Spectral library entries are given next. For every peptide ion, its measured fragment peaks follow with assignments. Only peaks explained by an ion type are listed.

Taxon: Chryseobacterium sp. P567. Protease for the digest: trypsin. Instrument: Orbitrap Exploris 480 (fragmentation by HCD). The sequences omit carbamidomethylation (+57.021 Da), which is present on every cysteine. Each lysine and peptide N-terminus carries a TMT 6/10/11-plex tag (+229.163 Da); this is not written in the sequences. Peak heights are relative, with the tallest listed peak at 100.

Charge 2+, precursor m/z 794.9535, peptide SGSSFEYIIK
230.170 <100>[tag ion]  376.276 <90>[y1]  824.396 <49>[b6]  987.461 <49>[b7]  1100.546 <48>[b8]
489.360 <36>[y2]  136.076 <22>[imm Y]  765.506 <22>[y4]  1213.629 <21>[b9]  785.946 <18>[prec-H2O(2+)]
602.444 <15>[y3]  695.356 <14>[b5]  317.202 <13>[b1]  120.081 <13>[imm F]  461.255 <12>[b3]
548.288 <12>[b4]  894.547 <12>[y5]  959.464 <11>[a7]  1272.708 <9>[y9]  1128.659 <8>[y7]
667.362 <8>[a5]  1041.617 <6>[y6]  374.223 <6>[b2]  289.208 <5>[a1]  433.259 <4>[a3]
520.293 <4>[a4]
Match probability: 99%